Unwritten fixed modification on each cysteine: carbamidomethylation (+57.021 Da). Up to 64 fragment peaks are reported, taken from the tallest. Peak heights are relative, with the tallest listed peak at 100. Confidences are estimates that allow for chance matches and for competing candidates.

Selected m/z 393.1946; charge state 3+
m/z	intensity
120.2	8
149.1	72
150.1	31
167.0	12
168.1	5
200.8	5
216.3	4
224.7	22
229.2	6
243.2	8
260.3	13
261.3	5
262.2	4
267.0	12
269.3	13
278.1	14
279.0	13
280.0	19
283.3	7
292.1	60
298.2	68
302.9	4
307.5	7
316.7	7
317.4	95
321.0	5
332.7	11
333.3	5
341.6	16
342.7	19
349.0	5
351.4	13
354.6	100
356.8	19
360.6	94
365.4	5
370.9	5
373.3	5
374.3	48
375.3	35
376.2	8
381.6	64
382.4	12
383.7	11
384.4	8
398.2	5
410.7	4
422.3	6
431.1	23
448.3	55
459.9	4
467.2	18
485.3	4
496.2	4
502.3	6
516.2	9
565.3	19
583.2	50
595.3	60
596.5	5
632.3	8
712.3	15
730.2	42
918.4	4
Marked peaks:
260.3 → y2
317.4 → y3
448.3 → y4
224.7 → y4++
595.3 → y5
298.2 → y5++
341.6 → y6++
149.1 → b2++
496.2 → b4
583.2 → b5
292.1 → b5++
730.2 → b6
918.4 → b8
459.9 → b8++
332.7 → y6-H2O++
278.1 → b2-H2O
485.3 → b5-H3PO4
565.3 → b5-H2O
632.3 → b6-H3PO4
712.3 → b6-H2O
316.7 → b6-H3PO4++
356.8 → b6-H2O++
410.7 → b8-H3PO4++
467.2 → b9-H3PO4++
431.1 → b7++ or y4-NH3
516.2 → b9++ or y9-H2O++
360.6 → precursor-H3PO4+++
120.2 → imm F
Call: KS(ph)SLSFMGIK - 55%; alternatively KSS(ph)LSFMGIK - 45%
Observed mass: 1176.562 Da

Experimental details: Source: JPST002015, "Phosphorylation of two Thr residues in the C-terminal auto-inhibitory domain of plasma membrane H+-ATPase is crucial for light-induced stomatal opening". Sample source (organism): Arabidopsis thaliana. For digestion, trypsin was used. The spectra were recorded on LTQ Orbitrap. Fragment m/z values are accurate only to about 0.5.